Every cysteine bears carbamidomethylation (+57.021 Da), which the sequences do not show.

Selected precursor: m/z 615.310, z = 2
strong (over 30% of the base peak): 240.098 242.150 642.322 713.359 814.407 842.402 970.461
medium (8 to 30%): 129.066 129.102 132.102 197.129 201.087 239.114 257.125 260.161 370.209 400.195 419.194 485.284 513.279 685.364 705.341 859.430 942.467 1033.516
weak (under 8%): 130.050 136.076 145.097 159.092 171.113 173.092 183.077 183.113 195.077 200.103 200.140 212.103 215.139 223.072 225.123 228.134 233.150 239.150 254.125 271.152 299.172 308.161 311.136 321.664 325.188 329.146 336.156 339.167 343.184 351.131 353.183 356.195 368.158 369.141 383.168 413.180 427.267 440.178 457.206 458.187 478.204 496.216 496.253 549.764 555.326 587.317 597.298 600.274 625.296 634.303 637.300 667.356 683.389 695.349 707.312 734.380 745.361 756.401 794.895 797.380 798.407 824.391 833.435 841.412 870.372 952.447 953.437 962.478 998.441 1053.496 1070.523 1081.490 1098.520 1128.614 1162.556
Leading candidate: NREIEAEQQL - 0.99
Modifications: none | Elemental formula: C50H84N16O20 | Matched intensity: 68% | Cleavages seen: 8 of 9 | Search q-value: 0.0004 | Protein match: Conserved regulator of innate immunity protein 3 (cri-3, Q21018) | Protein positions: 47-56 | Protein's organism: Caenorhabditis elegans | Order not fixed by the main ion series: N1-R2
Marked peaks: y1 (132.102), int(EA-CO) (173.092), int(EA-H2O) (183.077), int(EA) (201.087), y2-H2O (242.150), b2-NH3 (254.125), int(QQ) (257.125), y2 (260.161), b2 (271.152), int(AEQ-H2O) (311.136), b5++ (321.664), int(AEQ) (329.146), y3-H2O (370.209), b3-NH3 (383.168), b3 (400.195), int(AEQQ) (457.206), int(EAEQ) (458.187), a4 (485.284), b4-NH3 (496.253), b4 (513.279), b9++ (549.764), b5-NH3 (625.296), b5 (642.322), a6 (685.364), b6-H2O (695.349), b6 (713.359), a7 (814.407), b7-H2O (824.391), b7 (842.402), a8 (942.467), b8-H2O (952.447), b8-NH3 (953.437), b8 (970.461), a9 (1070.523), b9-NH3 (1081.490), b9 (1098.520)

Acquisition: Species of origin: Caenorhabditis elegans. Conditions of this sample: strain: syp-4::ha(ie29); gfp::cosa-1(meIs8); genotype: HA-tagged SYP-4, GFP-tagged COSA-1; material: meiotic nuclei from germline; time: young adult (48 hours after L1); medium: peptone-enriched nematode growth medium with E. coli OP50; treatment: bait: anti-HA antibody (SYP-4::HA); extract: anti-HA immunoprecipitation, in-gel digestion. Enzyme used for proteolysis: chymotrypsin.